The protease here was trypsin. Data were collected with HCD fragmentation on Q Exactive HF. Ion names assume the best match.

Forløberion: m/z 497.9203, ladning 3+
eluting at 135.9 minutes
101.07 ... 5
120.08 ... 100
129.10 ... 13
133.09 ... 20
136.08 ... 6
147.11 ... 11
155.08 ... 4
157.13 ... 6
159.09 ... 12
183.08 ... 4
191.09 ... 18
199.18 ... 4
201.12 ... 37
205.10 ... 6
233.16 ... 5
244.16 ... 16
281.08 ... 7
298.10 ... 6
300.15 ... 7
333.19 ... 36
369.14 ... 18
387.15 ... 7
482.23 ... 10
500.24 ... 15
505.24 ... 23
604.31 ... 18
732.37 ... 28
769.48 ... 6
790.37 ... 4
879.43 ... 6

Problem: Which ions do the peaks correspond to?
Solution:
m/z 147.11: y1
m/z 333.19: y2
m/z 505.24: y4
m/z 604.31: y5
m/z 732.37: y7
m/z 879.43: y8
m/z 387.15: b4
m/z 500.24: b5
m/z 129.10: y1-H2O
m/z 183.08: b2-H2O
m/z 298.10: b3-H2O
m/z 369.14: b4-H2O
m/z 482.23: b5-H2O
m/z 205.10: int. FG
m/z 300.15: int. DAI
m/z 120.08: imm F
m/z 159.09: imm W

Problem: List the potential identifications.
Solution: EADAILFGAVGDWK
Chance of being right: 0.99
Runners-up: none close

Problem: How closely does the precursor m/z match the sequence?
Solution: The m/z should be 497.9208 in theory, so the error is -1.0 ppm.